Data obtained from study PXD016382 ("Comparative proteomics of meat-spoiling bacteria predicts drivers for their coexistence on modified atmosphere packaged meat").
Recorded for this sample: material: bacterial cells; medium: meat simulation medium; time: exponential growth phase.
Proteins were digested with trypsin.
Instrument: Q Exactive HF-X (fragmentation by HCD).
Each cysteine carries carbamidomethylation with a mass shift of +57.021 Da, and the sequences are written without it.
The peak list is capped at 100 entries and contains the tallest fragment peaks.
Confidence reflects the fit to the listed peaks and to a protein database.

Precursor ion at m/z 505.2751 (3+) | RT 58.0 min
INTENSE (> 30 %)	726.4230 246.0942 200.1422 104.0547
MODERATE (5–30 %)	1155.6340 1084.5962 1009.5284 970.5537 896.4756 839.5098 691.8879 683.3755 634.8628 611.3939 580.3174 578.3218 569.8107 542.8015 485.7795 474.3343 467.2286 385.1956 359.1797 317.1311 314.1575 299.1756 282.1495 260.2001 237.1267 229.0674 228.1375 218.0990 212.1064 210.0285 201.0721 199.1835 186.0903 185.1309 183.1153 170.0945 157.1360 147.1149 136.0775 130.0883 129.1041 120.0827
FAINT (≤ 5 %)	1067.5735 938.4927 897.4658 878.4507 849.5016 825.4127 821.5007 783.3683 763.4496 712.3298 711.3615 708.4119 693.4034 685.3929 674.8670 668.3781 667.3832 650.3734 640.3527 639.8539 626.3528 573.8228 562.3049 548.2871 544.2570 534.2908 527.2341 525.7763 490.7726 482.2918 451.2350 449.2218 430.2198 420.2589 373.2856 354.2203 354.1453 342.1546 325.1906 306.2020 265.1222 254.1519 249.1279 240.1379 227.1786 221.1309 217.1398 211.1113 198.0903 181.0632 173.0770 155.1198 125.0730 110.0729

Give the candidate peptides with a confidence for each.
{"MNLANMIDHTLLK": "near certain"}

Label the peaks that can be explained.
ion	m/z
y1	147.1149
y2	260.2001
y3	373.2856
y4	474.3343
y5	611.3939
y5^2	306.2020
y6	726.4230
y7	839.5098
y7^2	420.2589
y8	970.5537
y8^2	485.7795
y9	1084.5962
y9^2	542.8015
y10	1155.6340
y10^2	578.3218
y11^2	634.8628
y12^2	691.8879
b2	246.0942
b3	359.1797
b4	430.2198
b5	544.2570
y1-18	129.1041
y1-17	130.0883
y6-18	708.4119
y7-18	821.5007
y9-17	1067.5735
y9-17^2	534.2908
y10-17^2	569.8107
y11-17^2	626.3528
y12-17^2	683.3755
b2-17	229.0674
b3-17	342.1546
b5-17	527.2341
a2	218.0990
internal LA-28	157.1360
internal LA	185.1309
internal AN	186.0903
internal LL-28	199.1835
internal NL-28	200.1422
internal LL	227.1786
internal NL	228.1375
internal NLA	299.1756
internal ANM	317.1311
internal DHT	354.1453
internal IDHT	467.2286
immonium M	104.0547
immonium H	110.0729

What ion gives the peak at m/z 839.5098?
m/z 839.5098 is identified as y7, representing the last 7 residues (IDHTLLK), charge 1+.

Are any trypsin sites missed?
The peptide contains none.

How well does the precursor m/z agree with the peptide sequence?
Against the calculated m/z of 505.2670, the error is +16.0 ppm.

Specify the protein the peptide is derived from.
Deoxyribose-phosphate aldolase (deoC, A0A1D2K9D2, Brochothrix thermosphacta), residues 1 to 13.